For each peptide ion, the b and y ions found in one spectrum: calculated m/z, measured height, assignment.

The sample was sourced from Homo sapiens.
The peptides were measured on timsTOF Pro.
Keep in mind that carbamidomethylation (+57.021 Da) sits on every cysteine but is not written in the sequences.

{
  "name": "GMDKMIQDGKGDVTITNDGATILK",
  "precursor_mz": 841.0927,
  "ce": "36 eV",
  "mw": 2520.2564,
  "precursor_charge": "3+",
  "mz_values": [474.3286, 602.3872, 795.3867, 804.3743, 831.4570, 919.4012, 923.4813, 932.5048, 1146.6365],
  "intensity_values": [49, 69, 75, 80, 35, 53, 100, 75, 72],
  "label": ["y4", "y6", "b15^2", "b7", "y8", "b8", "y18^2", "y9", "y11"]
}

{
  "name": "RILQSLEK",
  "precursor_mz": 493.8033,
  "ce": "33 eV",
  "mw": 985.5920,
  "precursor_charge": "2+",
  "mz_values": [276.1554, 383.2765, 476.2715, 511.3351, 598.3671, 711.4512, 830.4982, 840.4938],
  "intensity_values": [82, 100, 49, 26, 97, 59, 20, 43],
  "label": ["y2", "b3", "y4", "b4", "b5", "b6", "y7", "b7"]
}

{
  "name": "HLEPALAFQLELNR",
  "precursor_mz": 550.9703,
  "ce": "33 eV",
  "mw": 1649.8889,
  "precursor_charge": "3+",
  "mz_values": [289.1619, 380.1928, 402.2459, 531.2885, 548.2827, 644.3726, 661.3668, 732.4039, 772.4312, 879.4723, 919.4996, 990.5367, 1249.6576],
  "intensity_values": [48, 19, 18, 38, 37, 100, 30, 24, 17, 22, 30, 13, 30],
  "label": ["y2", "b3", "y3", "y4", "b5", "y5", "b6", "b7", "y6", "b8", "y7", "y8", "b11"]
}

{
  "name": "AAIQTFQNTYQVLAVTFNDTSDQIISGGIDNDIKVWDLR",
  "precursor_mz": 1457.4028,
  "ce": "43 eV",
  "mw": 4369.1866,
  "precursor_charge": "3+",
  "mz_values": [288.2030, 589.3093, 632.3402, 688.3777, 750.8939, 760.3988, 794.4099, 816.4727, 850.9520, 929.5567, 975.4894, 1237.6116, 1273.6536, 1361.6696],
  "intensity_values": [84, 87, 77, 51, 100, 59, 72, 9, 86, 46, 59, 54, 8, 80],
  "label": ["y2", "y4", "b6", "y5", "y13^2", "b7", "y14^2", "y6", "y15^2", "y7", "b9", "y22^2", "y10", "y24^2"]
}

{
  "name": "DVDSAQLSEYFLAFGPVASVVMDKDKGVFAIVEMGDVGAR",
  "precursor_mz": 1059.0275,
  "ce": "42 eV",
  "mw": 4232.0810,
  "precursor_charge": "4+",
  "mz_values": [402.2459, 488.1987, 574.2944, 616.2573, 705.3348, 729.3414, 816.3734, 933.4459, 1069.0426, 1108.4794, 1117.5670],
  "intensity_values": [42, 100, 26, 44, 64, 26, 90, 6, 45, 41, 38],
  "label": ["y4", "b5", "y6", "b6", "y7", "b7", "b8", "y9", "y20^2", "b10", "y11"]
}

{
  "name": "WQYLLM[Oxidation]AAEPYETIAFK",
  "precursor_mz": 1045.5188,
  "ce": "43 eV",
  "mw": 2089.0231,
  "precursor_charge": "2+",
  "mz_values": [294.1812, 365.2183, 591.2925, 1097.5514, 1168.5885],
  "intensity_values": [82, 37, 100, 56, 35],
  "label": ["y2", "y3", "b4", "y9", "y10"]
}

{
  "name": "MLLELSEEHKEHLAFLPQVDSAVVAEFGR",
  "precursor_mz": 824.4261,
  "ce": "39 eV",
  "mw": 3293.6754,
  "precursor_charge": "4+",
  "mz_values": [379.2088, 579.2885, 678.3569, 777.4254, 816.4172, 848.4625, 853.4490, 935.4945, 960.9980, 1050.5215, 1073.5537, 1224.1174, 1259.6360],
  "intensity_values": [73, 66, 41, 58, 52, 57, 52, 25, 43, 61, 48, 100, 34],
  "label": ["y3", "y5", "y6", "y7", "b7", "y8", "y16^2", "y9", "b16^2", "y10", "b18^2", "b21^2", "b22^2"]
}

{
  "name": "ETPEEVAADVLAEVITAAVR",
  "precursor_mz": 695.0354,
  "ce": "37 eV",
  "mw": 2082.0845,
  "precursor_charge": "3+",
  "mz_values": [345.2245, 416.2616, 457.1929, 517.3093, 586.2355, 630.3933, 729.4617, 756.3410, 858.5043, 929.5414, 942.4051, 1041.4735, 1042.6255, 1141.6940, 1225.5947],
  "intensity_values": [50, 50, 61, 54, 41, 51, 100, 27, 54, 28, 36, 50, 58, 6, 12],
  "label": ["y3", "y4", "b4", "y5", "b5", "y6", "y7", "b7", "y8", "y9", "b9", "b10", "y10", "y11", "b12"]
}

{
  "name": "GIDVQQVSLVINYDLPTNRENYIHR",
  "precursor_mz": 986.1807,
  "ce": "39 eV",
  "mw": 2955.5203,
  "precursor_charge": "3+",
  "mz_values": [286.1397, 513.2667, 641.3253, 650.3312, 706.8733, 740.3937, 827.4258, 902.9399, 940.5098, 959.4819, 987.5119, 1009.0161, 1039.5782, 1065.5582, 1109.0742, 1152.6624, 1158.6084, 1222.6377, 1286.6670, 1336.2012],
  "intensity_values": [66, 11, 73, 96, 100, 89, 61, 45, 57, 87, 73, 100, 24, 50, 63, 31, 59, 98, 51, 8],
  "label": ["b3", "b5", "b6", "y10^2", "y11^2", "b7", "b8", "y14^2", "b9", "y15^2", "y7", "y16^2", "b10", "y17^2", "y18^2", "b11", "y19^2", "y20^2", "y21^2", "y22^2"]
}

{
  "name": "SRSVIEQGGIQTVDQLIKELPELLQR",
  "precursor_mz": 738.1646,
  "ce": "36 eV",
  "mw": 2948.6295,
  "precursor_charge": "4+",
  "mz_values": [303.1775, 378.2242, 416.2616, 429.2274, 430.2408, 457.7382, 514.2802, 529.3456, 543.3250, 563.3350, 628.8333, 658.3882, 672.3675, 676.4190, 678.3675, 735.8810, 740.4483, 755.4410, 797.9618, 800.4261, 847.4960, 856.4523, 857.4476, 868.5251, 898.0198, 912.9943, 914.4690, 962.0491, 977.0418, 997.5677, 1018.5911, 1027.5531, 1041.5631, 1047.1019, 1075.6127, 1125.6626, 1155.6117, 1238.7467],
  "intensity_values": [19, 27, 21, 51, 47, 24, 23, 23, 49, 27, 26, 21, 98, 19, 17, 19, 9, 100, 11, 16, 19, 20, 26, 12, 23, 41, 41, 76, 21, 32, 16, 41, 20, 16, 29, 16, 13, 17],
  "label": ["y2", "y6^2", "y3", "b8^2", "b4", "b9^2", "b10^2", "y4", "b5", "y9^2", "b12^2", "y5", "b6", "y11^2", "b13^2", "b14^2", "y12^2", "y6", "y13^2", "b7", "y14^2", "b16^2", "b8", "y7", "y15^2", "b17^2", "b9", "y16^2", "b18^2", "y8", "y17^2", "b10", "b19^2", "y18^2", "y19^2", "y9", "b11", "y10"]
}